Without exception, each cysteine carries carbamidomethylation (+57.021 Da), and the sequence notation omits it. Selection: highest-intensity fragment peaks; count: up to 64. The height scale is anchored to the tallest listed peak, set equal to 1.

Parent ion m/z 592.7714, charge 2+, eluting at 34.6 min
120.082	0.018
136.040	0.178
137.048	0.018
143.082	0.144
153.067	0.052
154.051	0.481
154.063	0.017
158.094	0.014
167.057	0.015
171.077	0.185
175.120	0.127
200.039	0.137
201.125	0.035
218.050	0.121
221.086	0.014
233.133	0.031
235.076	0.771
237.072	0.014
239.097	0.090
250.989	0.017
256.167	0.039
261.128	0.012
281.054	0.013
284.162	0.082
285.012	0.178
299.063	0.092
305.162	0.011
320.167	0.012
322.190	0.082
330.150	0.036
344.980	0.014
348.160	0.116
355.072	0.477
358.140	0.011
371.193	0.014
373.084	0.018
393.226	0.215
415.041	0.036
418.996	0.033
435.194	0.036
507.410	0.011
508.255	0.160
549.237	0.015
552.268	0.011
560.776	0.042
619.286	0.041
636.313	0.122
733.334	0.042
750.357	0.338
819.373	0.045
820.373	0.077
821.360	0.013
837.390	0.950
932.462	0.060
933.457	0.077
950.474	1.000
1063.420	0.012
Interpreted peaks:
m/z 175.12: y_1+
m/z 322.19: y_2+
m/z 393.23: y_3+
m/z 508.26: y_4+
m/z 636.31: y_5+
m/z 750.36: y_6+
m/z 837.39: y_7+
m/z 950.47: y_8+
m/z 235.08: b_2+
m/z 348.16: b_3+
m/z 435.19: b_4+
m/z 549.24: b_5+
m/z 158.09: y_1-NH3+
m/z 305.16: y_2-NH3+
m/z 619.29: y_5-NH3+
m/z 733.33: y_6-NH3+
m/z 819.37: y_7-H2O+
m/z 932.46: y_8-H2O+
m/z 171.08: b_2-CH4SO+
m/z 284.16: b_3-CH4SO+
m/z 330.15: b_3-H2O+
m/z 371.19: b_4-CH4SO+
m/z 320.17: a_3+
m/z 560.78: precursor-CH4SO++
m/z 201.13: internal LS
m/z 233.13: internal M[+15.9949]L-CO
m/z 261.13: internal M[+15.9949]L
m/z 358.14: internal NQD
m/z 120.08: F immonium
Proposed sequence: SM[+15.9949]LSNQDAFR
Est. probability: 99%
Mods: oxidation on M2
Theoretical neutral mass: 1183.5292 Da
Mass error: -0.8 ppm
Intensity explained: 66%
Stretches of unproven order: S1-M2

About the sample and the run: The sample was prepared from Homo sapiens. The experiment used HCD for fragmentation.